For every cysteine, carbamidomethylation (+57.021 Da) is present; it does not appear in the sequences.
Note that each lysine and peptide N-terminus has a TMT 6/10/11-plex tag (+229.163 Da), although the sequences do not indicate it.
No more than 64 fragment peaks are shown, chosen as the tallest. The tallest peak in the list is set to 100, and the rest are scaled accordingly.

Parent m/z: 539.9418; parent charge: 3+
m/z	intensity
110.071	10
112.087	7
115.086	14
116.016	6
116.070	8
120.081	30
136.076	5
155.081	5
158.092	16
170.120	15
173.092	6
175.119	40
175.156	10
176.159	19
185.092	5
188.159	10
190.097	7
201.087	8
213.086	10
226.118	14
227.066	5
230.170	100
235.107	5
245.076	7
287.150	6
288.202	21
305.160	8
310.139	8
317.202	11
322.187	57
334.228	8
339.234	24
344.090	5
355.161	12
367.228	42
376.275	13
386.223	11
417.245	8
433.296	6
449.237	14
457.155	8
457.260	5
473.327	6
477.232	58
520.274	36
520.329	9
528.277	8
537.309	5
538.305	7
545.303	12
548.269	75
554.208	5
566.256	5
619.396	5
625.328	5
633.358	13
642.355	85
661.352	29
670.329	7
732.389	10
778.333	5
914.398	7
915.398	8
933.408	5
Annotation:
- 112.09: R-NH3 immonium
- 158.09: y1-NH3
- 173.09: int AE-CO
- 175.12: y1
- 185.09: int DP-CO
- 201.09: int AE
- 213.09: int DP
- 226.12: int PQ
- 227.07: int ED-H2O
- 230.17: tag ion
- 245.08: int ED
- 288.20: y2
- 317.20: b1
- 355.16: int PQE
- 417.25: y3
- 449.24: a2
- 477.23: b2
- 520.27: a3
- 528.28: y4-NH3
- 545.30: y4
- 548.27: b3
- 625.33: y5-NH3
- 633.36: a4
- 642.36: y5
- 661.35: b4
- 732.39: b5
Top candidate: SCALAEDPQELR [0.99]
Monoisotopic mass: 1616.8031 Da | Matched intensity: 59% | Bond coverage: 10 of 11 | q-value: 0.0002 | Neutral mass: 1616.804 Da

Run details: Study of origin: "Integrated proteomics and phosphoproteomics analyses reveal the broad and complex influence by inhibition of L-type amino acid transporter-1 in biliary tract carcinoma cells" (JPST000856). Biological source: Homo sapiens. Sample conditions: strain: KKU-213; material: biliary tract cancer cells; extract: whole proteome. Cleavage enzyme: trypsin. Analysis was carried out on Q Exactive.